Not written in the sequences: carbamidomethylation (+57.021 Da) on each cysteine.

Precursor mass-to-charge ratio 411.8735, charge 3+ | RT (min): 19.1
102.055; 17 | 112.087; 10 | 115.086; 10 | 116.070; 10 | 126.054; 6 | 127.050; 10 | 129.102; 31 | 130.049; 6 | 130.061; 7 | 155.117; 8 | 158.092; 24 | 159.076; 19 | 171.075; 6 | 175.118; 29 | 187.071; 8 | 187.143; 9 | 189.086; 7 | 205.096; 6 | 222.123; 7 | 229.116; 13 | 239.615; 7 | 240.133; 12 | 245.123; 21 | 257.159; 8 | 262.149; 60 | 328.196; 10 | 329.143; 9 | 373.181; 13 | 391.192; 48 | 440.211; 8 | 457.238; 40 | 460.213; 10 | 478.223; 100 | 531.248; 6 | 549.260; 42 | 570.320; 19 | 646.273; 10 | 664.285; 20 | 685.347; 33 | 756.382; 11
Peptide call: KQAELDASESR (0.99)
Modifications: none | Calculated mass: 1232.5997 Da | Precursor error: -0.8 ppm | Cleavages seen: 9 of 10 | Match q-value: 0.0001 | Order not shown by the fragments: K1-Q2
What each peak is:
  102.055 E immonium
  112.087 R-17 immonium
  158.092 y1-17
  159.076 int AS
  175.118 y1
  187.071 int DA
  229.116 int LD
  239.615 y4(2+)
  240.133 b2-17
  245.123 y2-17
  257.159 b2
  262.149 y2
  328.196 b3
  329.143 int QAE
  373.181 y3-18
  391.192 y3
  440.211 b4-17
  457.238 b4
  460.213 y4-18
  478.223 y4
  531.248 y5-18
  549.260 y5
  570.320 b5
  646.273 y6-18
  664.285 y6
  685.347 b6
  756.382 b7

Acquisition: Origin (species): Brugia malayi. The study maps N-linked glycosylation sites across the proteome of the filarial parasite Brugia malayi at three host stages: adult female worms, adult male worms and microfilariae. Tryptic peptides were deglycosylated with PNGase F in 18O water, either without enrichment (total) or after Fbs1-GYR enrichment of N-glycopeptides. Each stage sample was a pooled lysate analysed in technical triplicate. Sample conditions: material: whole worms; time: adult male; treatment: PNGase F deglycosylation in 18O water; extract: total tryptic peptides (no enrichment). The enzyme used for digestion was trypsin. The mass spectrometer was Q Exactive.